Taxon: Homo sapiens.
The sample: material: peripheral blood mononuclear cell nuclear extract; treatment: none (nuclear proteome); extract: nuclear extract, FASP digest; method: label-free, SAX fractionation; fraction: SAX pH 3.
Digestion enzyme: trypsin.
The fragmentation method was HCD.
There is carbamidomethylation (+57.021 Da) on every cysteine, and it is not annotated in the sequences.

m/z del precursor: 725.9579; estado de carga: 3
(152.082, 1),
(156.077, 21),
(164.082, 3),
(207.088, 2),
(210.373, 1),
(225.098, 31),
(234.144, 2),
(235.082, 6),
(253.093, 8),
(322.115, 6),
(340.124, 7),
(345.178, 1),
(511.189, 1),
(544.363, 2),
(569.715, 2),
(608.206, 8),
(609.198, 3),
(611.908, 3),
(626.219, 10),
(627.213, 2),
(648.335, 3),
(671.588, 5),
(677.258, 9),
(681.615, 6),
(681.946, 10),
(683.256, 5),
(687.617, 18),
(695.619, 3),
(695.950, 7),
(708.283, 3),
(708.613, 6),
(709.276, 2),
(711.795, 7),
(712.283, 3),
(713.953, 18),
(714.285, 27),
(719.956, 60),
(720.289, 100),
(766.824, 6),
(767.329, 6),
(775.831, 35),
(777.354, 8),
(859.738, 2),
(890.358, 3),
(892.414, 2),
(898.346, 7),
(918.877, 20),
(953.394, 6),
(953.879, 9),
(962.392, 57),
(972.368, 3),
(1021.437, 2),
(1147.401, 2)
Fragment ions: {"720.29": "p-NH3³⁺", "719.96": "p-H2O³⁺", "962.39": "y16²⁺", "775.83": "y12²⁺", "225.10": "a2", "918.88": "y15²⁺", "687.62": "y17³⁺", "626.22": "b6", "953.88": "y16-NH3²⁺", "608.21": "b6-H2O", "253.09": "b2", "898.35": "b15-H2O²⁺", "340.12": "b3", "767.33": "y12-H2O²⁺ 13C", "953.39": "y16-H2O²⁺", "235.08": "b2-H2O", "322.12": "b3-H2O", "766.82": "y12-H2O²⁺", "890.36": "y14²⁺", "648.34": "y5", "234.14": "y2", "1021.44": "y8", "511.19": "b5", "345.18": "y3-H2O"}
Rank 1: N[Deamidated]HSGNDERDEEDEERESK
Probability: 99%
Chemical formula: C82H126N28O42; Calculated monoisotopic mass: 2174.8584 Da; Precursor error: -3.0 ppm; Taxon: Homo sapiens; Observed mass: 2174.852 Da